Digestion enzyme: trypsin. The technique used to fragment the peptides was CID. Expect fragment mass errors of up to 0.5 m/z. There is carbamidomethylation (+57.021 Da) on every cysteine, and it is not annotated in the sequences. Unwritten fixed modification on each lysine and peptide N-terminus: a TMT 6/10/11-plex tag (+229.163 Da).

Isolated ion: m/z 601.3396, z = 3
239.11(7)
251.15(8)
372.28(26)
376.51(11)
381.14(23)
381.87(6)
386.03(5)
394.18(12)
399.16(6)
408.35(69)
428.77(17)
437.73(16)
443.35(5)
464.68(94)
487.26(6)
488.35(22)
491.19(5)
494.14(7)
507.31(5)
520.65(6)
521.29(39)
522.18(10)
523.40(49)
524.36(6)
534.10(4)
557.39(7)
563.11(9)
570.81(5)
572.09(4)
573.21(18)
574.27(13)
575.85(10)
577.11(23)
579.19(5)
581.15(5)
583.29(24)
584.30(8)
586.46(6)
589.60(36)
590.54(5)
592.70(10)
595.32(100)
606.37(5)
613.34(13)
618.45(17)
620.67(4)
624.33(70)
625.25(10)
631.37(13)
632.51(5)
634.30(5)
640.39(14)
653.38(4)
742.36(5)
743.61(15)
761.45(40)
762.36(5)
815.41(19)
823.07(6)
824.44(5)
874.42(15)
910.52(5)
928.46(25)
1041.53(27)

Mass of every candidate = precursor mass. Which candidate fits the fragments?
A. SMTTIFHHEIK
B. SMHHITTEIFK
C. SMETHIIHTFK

C, SMETHIIHTFK.

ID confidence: 99%
What each peak is: p-18^3+ = 595.32, b6^2+ = 464.68, y3 = 624.33, b5^2+ = 408.35, y2 = 523.40, y4 = 761.45, b7^2+ = 521.29, b8^2+ = 589.60, b7 = 1041.53, b6 = 928.46, y4^2+ = 381.14, b5 = 815.41, y5-18^2+ = 428.77, y5^2+ = 437.73, y5 = 874.42, y10^2+ = 743.61, b9^2+ = 640.39, y8^2+ = 613.34, b9-18^2+ = 631.37, y3 isotope = 625.25, y7^2+ = 563.11, b5-18^2+ = 399.16, y2 isotope = 524.36, y3-18 = 606.37, b6-18 = 910.52, y4 isotope = 762.36